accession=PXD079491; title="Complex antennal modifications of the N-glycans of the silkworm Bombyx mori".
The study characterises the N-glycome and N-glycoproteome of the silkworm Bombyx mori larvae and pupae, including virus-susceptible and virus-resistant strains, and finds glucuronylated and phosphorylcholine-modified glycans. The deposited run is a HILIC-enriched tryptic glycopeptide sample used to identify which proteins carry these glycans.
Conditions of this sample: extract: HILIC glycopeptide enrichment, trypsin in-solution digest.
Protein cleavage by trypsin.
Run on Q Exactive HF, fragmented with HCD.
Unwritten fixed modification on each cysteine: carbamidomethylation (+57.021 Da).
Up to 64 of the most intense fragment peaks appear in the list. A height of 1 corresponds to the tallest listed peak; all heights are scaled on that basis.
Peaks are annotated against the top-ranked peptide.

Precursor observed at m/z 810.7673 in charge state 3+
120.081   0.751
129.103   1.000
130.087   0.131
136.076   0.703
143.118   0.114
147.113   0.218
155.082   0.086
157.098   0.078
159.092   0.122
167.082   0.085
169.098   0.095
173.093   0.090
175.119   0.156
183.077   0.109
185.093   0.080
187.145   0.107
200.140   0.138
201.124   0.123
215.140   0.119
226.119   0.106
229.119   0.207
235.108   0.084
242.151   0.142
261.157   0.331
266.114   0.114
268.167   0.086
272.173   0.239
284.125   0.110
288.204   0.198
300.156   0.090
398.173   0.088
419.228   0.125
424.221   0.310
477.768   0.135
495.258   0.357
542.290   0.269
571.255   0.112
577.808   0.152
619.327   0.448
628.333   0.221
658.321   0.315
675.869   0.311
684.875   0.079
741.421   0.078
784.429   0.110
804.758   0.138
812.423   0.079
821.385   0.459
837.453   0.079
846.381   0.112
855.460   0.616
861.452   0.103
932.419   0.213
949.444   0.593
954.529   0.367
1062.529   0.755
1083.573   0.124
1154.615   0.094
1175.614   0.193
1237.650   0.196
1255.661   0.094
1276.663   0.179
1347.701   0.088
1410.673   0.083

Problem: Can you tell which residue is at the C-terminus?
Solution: Lysine, written K.

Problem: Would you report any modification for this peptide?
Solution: No reportable modification.

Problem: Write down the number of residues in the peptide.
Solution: The peptide is 22 residues long.

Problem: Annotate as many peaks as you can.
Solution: y1 = 147.113, y2 = 261.157, y3 = 424.221, y4 = 495.258, y5 = 658.321, y6 = 821.385, y7 = 949.444, y8 = 1062.529, y9 = 1175.614, y10 = 1276.663, y11 = 1347.701, b2 = 229.119, b3 = 300.156, b8 = 784.429, b9 = 855.460, b10 = 954.529, b10++ = 477.768, b11 = 1083.573, b11++ = 542.290, b12 = 1154.615, b12++ = 577.808, b13 = 1255.661, b13++ = 628.333, b14++ = 684.875, b15++ = 741.421, y1-H2O = 129.103, y1-NH3 = 130.087, y7-NH3 = 932.419, b9-H2O = 837.453, b9-H2O++ = 419.228, b13-H2O = 1237.650, b13-H2O++ = 619.327, b14-H2O++ = 675.869, a2 = 201.124, parent-H2O+++ = 804.758, int(TA-H2O) = 155.082, int(TA) = 173.093, int(TL-CO) = 187.145, int(AK) = 200.140, int(TL) = 215.140, int(YA) = 235.108, int(IQ) = 242.151, int(YYA) = 398.173, immonium Y = 136.076

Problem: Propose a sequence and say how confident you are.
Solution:
  LDAKPTASAVEATLIQYYAYNK (0.99)

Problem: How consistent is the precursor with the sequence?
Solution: Referenced to the computed m/z of 810.7566, the error is +13.3 ppm.

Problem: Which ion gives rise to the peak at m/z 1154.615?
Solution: m/z: 1154.615 | Ion: b12 | Description: the first 12 residues (LDAKPTASAVEA), charge 1+

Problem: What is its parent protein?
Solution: Uncharacterized protein (101742613, A0A8R2AQY0), residues 266 to 287.

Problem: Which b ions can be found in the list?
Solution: b2, b3, b8, b9, b10, b11, b12, b13, b14 and b15.